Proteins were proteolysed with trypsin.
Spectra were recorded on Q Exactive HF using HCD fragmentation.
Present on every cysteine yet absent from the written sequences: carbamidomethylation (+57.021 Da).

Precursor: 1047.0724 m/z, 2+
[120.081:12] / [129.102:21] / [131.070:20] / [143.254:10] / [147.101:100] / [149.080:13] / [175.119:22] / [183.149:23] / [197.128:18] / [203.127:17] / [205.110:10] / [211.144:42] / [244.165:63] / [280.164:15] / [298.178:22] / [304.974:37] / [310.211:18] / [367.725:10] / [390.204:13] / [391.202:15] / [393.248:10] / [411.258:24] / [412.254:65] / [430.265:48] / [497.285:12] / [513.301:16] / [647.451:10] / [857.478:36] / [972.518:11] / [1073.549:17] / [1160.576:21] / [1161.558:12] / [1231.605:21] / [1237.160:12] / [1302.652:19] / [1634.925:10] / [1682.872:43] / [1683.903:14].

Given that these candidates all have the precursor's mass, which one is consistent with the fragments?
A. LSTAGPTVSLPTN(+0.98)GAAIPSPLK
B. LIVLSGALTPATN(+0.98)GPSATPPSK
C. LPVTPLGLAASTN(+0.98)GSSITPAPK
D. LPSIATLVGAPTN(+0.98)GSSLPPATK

Choice C (LPVTPLGLAASTN(+0.98)GSSITPAPK). b and y ion matches: 0 for A, 0 for B, 12 for C and 8 for D.

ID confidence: firm
Ion assignments: {"y1-H2O": 129.102, "a2": 183.149, "internal PV": 197.128, "b2": 211.144, "y2": 244.165, "y3-NH3": 298.178, "b3": 310.211, "b4-H2O": 393.248, "b4": 411.258, "y4": 412.254, "y5": 513.301, "y9": 857.478, "y11": 1073.549, "y12": 1160.576, "y13": 1231.605, "y14": 1302.652, "y18": 1682.872}